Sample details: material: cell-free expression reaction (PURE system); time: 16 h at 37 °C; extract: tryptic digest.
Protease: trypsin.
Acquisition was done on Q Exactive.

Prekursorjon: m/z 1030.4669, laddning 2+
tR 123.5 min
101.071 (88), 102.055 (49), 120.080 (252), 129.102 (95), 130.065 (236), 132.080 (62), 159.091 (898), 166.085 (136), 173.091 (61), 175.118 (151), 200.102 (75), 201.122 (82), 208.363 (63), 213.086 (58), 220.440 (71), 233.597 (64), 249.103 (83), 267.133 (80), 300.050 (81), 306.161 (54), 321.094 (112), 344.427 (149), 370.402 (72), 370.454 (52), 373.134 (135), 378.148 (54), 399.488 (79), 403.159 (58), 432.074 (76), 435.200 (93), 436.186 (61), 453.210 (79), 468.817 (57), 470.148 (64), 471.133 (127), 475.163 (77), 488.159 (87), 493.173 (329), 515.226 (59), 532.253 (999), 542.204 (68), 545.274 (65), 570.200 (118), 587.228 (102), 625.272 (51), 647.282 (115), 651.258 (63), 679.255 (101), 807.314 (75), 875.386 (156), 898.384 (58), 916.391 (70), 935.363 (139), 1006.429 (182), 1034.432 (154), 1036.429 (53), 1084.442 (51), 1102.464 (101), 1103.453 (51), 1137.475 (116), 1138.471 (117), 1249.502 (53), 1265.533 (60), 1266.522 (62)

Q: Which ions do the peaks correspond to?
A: 159.091 [Imm-W]; 120.080 [Imm-F]; 166.085 [y1]; 373.134 [b3]; 471.133 [b4-NH3]; 570.200 [b5-NH3]; 587.228 [b5]; 1102.464 [b9]; 435.200 [y3-H2O]; 101.071 [a1]; 488.159 [b4]; 267.133 [y2]; 453.210 [y3]; 916.391 [b8]; 470.148 [b4-H2O]; 403.159 [int. DTW]; 898.384 [b8-H2O]; 1084.442 [b9-H2O]; 102.055 [Imm-E]

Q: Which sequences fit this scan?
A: QDEDVLDTWFSSALWTF
Certainty: 0.99
Alternatives: none in contention

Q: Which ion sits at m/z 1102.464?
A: What appears at m/z 1102.464 is b9, namely the first 9 residues (QDEDVLDTW), charge 1+.

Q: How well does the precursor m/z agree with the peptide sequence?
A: -0.9 ppm, based on a calculated m/z of 1030.4678.

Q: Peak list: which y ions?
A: y1, y2 and y3.

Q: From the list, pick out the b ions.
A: b3, b4, b5, b8 and b9.